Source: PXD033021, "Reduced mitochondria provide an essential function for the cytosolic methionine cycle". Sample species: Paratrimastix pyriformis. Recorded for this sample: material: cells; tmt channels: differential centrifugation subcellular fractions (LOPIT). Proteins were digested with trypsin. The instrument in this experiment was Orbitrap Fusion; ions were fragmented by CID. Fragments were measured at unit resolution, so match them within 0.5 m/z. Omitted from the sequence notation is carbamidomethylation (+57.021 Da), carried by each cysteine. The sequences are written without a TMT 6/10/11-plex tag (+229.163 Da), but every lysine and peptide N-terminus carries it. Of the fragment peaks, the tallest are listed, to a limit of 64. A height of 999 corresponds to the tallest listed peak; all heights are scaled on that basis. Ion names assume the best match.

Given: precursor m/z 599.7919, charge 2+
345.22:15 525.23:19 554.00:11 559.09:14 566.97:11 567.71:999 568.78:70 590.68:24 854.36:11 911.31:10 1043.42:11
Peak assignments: {"b1": 345.22, "precursor-H2O++": 590.68, "b6": 911.31}
Proposed peptide: DSTACM[Oxidation]IR, fair
Observed mass: 1197.569 Da